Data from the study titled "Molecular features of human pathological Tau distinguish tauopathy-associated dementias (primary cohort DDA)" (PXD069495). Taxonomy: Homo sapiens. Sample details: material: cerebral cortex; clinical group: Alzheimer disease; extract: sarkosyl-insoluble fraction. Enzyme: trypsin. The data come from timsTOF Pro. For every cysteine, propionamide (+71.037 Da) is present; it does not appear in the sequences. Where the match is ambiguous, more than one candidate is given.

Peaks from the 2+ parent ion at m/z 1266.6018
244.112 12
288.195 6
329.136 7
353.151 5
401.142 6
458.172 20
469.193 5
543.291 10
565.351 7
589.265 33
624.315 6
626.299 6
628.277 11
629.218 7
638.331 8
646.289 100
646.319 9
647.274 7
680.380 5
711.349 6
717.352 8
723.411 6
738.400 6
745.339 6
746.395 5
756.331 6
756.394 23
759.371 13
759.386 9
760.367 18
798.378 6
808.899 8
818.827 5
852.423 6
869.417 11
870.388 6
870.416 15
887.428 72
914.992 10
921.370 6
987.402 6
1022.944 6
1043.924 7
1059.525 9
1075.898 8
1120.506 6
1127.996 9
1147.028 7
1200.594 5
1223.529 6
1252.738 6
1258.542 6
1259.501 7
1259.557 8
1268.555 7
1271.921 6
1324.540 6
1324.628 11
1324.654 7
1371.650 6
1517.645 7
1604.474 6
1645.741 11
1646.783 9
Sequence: IAGTNAEVMPAQWEFQIGPCEGI
Est. probability: 90%
Calculated monoisotopic mass: 2531.1825 Da
Cleavages seen: 5 of 22
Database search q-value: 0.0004
From protein: Glutamine synthetase (GLUL, P15104)
Precursor neutral mass: 2531.189 Da
Cleavage: one end was not made by the enzyme
Matched peaks: 458.172 is internal GPCE, 589.265 is y5, 628.277 is y6-H2O, 646.289 is y6, 756.394 is b8, 759.371 is y7, 869.417 is b9-H2O, 870.416 is b9-NH3, 887.428 is b9